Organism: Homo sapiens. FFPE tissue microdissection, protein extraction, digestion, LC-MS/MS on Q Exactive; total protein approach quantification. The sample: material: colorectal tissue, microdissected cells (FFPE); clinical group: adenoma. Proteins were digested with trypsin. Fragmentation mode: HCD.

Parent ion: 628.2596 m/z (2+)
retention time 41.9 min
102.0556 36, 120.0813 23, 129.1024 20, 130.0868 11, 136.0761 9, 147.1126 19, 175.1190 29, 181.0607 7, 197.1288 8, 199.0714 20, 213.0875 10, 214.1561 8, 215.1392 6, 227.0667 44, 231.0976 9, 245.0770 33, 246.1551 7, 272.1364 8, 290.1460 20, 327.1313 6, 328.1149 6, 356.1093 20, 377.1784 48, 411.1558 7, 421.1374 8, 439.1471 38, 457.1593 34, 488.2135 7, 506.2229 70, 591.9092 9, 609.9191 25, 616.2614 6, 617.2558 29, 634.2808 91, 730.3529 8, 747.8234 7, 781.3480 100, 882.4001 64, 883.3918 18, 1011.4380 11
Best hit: EDETFQESN[Deamidated]R (confidence 99%)
Mods: deamidation on N9 | Chemical formula: C50H74N14O24 | Theoretical neutral mass: 1254.5000 Da | Precursor error: +3.7 ppm | Explained intensity: 73% | Protein: Hephaestin (HEPH, Q9BQS7) | Position in protein: 258-267 | Measured neutral mass: 1254.505 Da | Order not fixed by the main ion series: E1-D2
Peak annotations: 102.0556 a1, 120.0813 Imm-F, 175.1190 y1, 213.0875 int ET-H2O, 227.0667 b2-H2O, 231.0976 int ET, 245.0770 b2, 272.1364 y2-H2O, 290.1460 y2, 356.1093 b3-H2O, 377.1784 y3, 457.1593 b4-H2O, 488.2135 y4-H2O, 506.2229 y4, 617.2558 y5-NH3, 634.2808 y5, 781.3480 y6, 882.4001 y7, 1011.4380 y8